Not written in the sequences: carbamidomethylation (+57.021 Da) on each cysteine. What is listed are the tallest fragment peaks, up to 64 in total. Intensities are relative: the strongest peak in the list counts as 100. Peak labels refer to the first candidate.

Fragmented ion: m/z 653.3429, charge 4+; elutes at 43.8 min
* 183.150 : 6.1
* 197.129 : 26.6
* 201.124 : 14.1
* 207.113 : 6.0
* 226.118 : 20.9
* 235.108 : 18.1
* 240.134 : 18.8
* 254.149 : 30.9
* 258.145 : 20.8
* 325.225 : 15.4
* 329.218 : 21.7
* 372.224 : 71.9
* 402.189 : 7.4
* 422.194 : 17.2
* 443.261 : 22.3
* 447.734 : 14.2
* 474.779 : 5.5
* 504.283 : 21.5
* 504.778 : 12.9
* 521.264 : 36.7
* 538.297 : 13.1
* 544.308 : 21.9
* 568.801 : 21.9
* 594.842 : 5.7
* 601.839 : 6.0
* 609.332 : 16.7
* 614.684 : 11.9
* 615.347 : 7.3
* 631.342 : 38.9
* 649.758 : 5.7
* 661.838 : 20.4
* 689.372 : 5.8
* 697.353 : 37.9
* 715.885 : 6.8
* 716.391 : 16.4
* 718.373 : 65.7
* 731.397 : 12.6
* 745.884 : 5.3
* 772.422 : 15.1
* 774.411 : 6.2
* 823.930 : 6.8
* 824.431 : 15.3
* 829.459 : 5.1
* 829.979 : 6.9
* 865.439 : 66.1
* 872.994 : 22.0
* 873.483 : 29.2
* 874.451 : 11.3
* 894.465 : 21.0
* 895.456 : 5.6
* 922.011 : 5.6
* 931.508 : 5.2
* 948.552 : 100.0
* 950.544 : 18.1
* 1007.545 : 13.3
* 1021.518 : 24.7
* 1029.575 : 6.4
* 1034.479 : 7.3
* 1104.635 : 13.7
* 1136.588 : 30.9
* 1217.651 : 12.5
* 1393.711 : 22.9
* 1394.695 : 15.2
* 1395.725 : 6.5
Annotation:
y3: 372.224
y4: 443.261
y5: 544.308
y6: 631.342
y7: 718.373
y8: 865.439
y12: 1217.651
y12++: 609.332
b3: 422.194
b4: 521.264
b6: 731.397
b7: 894.465
b7++: 447.734
b8: 1007.545
b8++: 504.283
b9: 1136.588
b9++: 568.801
b10++: 661.838
b11: 1393.711
b11++: 697.353
b12++: 745.884
b14++: 823.930
y2-NH3: 258.145
int VP: 197.129
int FS-CO: 207.113
int PQ: 226.118
int FS: 235.108
int PVG: 254.149
Peptide: FHHVPLYLEWAPVGVFSSTAPQK
ID confidence: 99%
Modified residues: none
Monoisotopic mass: 2609.3431 Da
Mass error: -0.2 ppm
Cleavages seen: 16 of 22
Protein's organism: Homo sapiens
Order not shown by the fragments: F1-H3, P5-L6, V13-G14, P21-K23

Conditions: In terms of species, the sample is from Homo sapiens. Sample details: run type: fraction series; strain: Hep3B; material: cells; health: hepatocellular carcinoma; method: Q Exactive, data-dependent LC-MS/MS; fraction: fraction 20. Frag. method: HCD.